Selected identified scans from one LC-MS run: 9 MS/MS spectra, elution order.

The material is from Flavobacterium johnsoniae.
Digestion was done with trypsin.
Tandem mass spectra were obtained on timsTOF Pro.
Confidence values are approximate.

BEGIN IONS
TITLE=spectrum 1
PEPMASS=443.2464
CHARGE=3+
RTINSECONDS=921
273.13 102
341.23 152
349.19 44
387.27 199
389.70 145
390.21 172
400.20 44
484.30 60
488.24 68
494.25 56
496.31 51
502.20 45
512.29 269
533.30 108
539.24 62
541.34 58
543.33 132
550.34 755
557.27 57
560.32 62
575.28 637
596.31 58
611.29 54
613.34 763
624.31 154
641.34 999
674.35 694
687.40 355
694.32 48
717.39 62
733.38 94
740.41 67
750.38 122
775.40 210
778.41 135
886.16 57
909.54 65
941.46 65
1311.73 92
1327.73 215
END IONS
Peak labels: 387.27 = y3, 550.34 = y4, 687.40 = y5, 494.25 = y8++, 341.23 = b3, 512.29 = b5, 641.34 = b6, 778.41 = b7, 389.70 = b7++, 941.46 = b8, 533.30 = y4-NH3, 400.20 = y6-NH3++, 624.31 = b6-NH3, 484.30 = a5, 613.34 = a6, 1327.73 = precursor
Likeliest peptide: RIANGEHYVIR (confidence 0.99)
Modified residues: none
Formula: C58H94N20O16
Bond coverage: 5 of 10
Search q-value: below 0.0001
From protein: Glutamate--tRNA ligase (gltX, A5FL73)
Residues: 153-163
Taxon: Flavobacterium johnsoniae

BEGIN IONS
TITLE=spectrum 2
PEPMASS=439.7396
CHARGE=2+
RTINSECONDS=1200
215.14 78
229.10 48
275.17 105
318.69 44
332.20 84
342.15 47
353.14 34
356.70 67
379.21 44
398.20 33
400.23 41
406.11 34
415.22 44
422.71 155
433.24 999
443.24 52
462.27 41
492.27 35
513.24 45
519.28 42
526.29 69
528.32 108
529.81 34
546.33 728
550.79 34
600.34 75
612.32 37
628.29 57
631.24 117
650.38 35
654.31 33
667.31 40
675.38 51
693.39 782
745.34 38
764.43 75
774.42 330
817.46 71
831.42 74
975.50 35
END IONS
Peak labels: 275.17 = y3, 332.20 = y4, 433.24 = y5, 546.33 = y6, 693.39 = y7, 764.43 = y8, 528.32 = y6-H2O, 675.38 = y7-H2O, 215.14 = internal-IT
Likeliest peptide: NAFITGAGK (confidence 0.99)
Modified residues: none
Formula: C39H63N11O12
Bond coverage: 6 of 8
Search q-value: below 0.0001
From protein: 3-oxoacyl-[acyl-carrier protein] reductase (SAMN05444388_102619, A0A1M5JN65)
Residues: 8-16
Taxon: Flavobacterium johnsoniae

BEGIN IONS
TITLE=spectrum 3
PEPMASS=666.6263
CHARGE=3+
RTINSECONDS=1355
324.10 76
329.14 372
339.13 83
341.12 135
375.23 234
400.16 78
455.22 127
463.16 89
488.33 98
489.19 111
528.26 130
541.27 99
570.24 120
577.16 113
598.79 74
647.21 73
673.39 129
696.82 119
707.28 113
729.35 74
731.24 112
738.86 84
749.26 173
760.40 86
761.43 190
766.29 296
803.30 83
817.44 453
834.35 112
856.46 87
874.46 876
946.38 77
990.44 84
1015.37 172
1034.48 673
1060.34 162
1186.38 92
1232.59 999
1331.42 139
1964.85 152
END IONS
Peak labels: 375.23 = y3, 673.39 = y6, 817.44 = y8, 874.46 = y9, 1034.48 = y10, 1232.59 = y12, 696.82 = y13++, 766.29 = b7, 856.46 = y9-H2O, 400.16 = b4-H2O, 749.26 = b7-NH3, 946.38 = b9-H2O
Likeliest peptide: MQSASTC[+57.0215]PTC[+57.0215]GGSGQILDK (confidence 0.90)
Modified residues: carbamidomethylation on C7 and carbamidomethylation on C10
Formula: C78H132N24O31S3
Bond coverage: 7 of 18
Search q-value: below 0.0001
From protein: Chaperone protein DnaJ (dnaJ, A5F9S3)
Residues: 175-193
Taxon: Flavobacterium johnsoniae

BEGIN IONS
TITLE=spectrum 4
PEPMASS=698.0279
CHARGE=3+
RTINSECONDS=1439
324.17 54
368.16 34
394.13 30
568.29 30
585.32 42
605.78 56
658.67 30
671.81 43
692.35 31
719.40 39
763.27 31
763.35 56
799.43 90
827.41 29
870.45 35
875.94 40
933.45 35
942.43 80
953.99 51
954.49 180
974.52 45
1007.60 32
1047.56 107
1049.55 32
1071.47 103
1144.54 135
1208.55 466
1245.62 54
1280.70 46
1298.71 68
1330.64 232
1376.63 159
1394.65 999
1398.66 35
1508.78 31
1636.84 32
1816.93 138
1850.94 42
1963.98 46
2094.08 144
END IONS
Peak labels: 719.40 = y6, 1636.84 = y14, 875.94 = y15++, 953.99 = y17++, 933.45 = b9, 1245.62 = b12, 1816.93 = b17, 692.35 = precursor-NH3+++
Likeliest peptide: GKGVNESNFLAQQSLKDEK (confidence 0.90)
Modified residues: none
Formula: C89H146N26O32
Bond coverage: 7 of 18
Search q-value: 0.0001
From protein: Thiol-disulfide isomerase or thioredoxin (SAMN05444388_101701, A0A1M5H5D7)
Residues: 106-124
Taxon: Flavobacterium johnsoniae

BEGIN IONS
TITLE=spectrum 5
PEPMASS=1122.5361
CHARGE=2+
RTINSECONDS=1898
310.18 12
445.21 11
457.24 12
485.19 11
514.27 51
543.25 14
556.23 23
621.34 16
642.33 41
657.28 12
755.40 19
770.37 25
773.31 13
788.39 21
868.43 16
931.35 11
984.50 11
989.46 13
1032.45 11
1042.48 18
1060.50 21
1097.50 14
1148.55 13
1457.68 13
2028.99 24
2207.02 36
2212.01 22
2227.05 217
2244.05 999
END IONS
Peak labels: 310.18 = y2, 457.24 = y3, 514.27 = y4, 642.33 = y5, 755.40 = y6, 2028.99 = y18, 445.21 = b4, 788.39 = b7, 989.46 = b9, 1060.50 = b10, 556.23 = b5-H2O, 657.28 = b6-H2O, 770.37 = b7-H2O, 1042.48 = b10-H2O
Likeliest peptide: NTQTETLNSASNNNLQGFYK (confidence 0.99)
Modified residues: none
Formula: C94H146N28O36
Bond coverage: 10 of 19
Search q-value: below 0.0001
From protein: Hypothetical lipoprotein (Fjoh_3272, A5FET3)
Residues: 31-50
Taxon: Flavobacterium johnsoniae

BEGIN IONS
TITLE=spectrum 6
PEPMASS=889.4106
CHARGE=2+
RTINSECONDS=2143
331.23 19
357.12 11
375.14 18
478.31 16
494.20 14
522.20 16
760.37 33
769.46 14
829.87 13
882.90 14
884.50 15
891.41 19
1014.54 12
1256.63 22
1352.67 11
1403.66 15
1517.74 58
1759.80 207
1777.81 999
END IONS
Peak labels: 331.23 = y3, 478.31 = y4, 769.46 = y6, 884.50 = y7, 1256.63 = y10, 1403.66 = y11, 1517.74 = y12, 375.14 = b3, 522.20 = b4, 357.12 = b3-H2O
Likeliest peptide: EMNFNEEDKYFLAK (confidence 0.90)
Modified residues: none
Formula: C80H116N18O26S
Bond coverage: 7 of 13
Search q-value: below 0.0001
From protein: 2TM domain-containing protein (SAMN05444388_102484, A0A1M5JE71)
Residues: 6-19
Taxon: Flavobacterium johnsoniae

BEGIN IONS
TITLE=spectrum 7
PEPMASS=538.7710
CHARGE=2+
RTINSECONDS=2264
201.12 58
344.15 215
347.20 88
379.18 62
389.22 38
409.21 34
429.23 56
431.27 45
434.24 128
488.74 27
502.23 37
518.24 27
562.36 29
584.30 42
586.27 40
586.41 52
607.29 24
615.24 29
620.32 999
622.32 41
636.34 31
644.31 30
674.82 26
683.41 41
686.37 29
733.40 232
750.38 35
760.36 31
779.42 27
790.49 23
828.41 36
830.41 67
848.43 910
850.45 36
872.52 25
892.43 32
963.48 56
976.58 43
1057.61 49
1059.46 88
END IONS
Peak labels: 347.20 = y3, 434.24 = y4, 620.32 = y5, 733.40 = y6, 848.43 = y7, 344.15 = b3, 830.41 = y7-H2O, 201.12 = a2, 502.23 = internal-DIWS
Likeliest peptide: DIDIWSTAR (confidence 0.99)
Modified residues: none
Formula: C47H73N13O16
Bond coverage: 5 of 8
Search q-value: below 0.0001

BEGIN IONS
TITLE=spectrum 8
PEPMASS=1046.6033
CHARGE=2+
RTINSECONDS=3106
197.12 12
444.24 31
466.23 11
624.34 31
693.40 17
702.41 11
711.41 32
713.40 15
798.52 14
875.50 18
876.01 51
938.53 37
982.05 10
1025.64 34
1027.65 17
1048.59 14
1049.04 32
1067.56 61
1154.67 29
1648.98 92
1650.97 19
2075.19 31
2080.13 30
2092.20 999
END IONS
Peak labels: 1025.64 = y10, 1154.67 = y11, 1648.98 = y16, 875.50 = y17++, 444.24 = b5, 711.41 = b8, 938.53 = b10, 1067.56 = b11, 693.40 = b8-H2O, 2092.20 = precursor, 624.34 = internal-PVANLE
Likeliest peptide: TGAITPVANLEPVQLAGTIVK (confidence 0.90)
Modified residues: none
Formula: C94H162N24O29
Bond coverage: 5 of 20
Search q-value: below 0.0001
From protein: DNA ligase (ligA, A5FE87)
Residues: 329-349
Taxon: Flavobacterium johnsoniae

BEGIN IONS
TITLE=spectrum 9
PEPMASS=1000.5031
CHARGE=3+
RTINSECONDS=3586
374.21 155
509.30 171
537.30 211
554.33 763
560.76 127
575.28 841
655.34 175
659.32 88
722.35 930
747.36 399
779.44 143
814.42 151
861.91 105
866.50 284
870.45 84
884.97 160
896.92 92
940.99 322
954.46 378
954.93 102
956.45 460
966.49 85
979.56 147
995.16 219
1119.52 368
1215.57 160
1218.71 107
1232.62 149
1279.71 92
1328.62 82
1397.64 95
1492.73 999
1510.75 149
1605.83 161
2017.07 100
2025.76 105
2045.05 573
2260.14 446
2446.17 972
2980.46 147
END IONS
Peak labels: 575.28 = y5, 722.35 = y6, 956.45 = y8, 1119.52 = y9, 1232.62 = y10, 1492.73 = y12, 896.92 = y16++, 2446.17 = y22, 554.33 = b6, 779.44 = b8, 979.56 = b10, 1215.57 = y10-NH3, 537.30 = b6-NH3, 2260.14 = b22-H2O, 374.21 = internal-PYI
Likeliest peptide: VGALNVPQSIIDAGGDPYIYSFFPESSR (confidence 0.90)
Modified residues: none
Formula: C137H203N33O43
Bond coverage: 10 of 27
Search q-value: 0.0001
From protein: Iron complex outermembrane recepter protein (SAMN05444388_101451, A0A1M5GK54)
Residues: 777-804
Taxon: Flavobacterium johnsoniae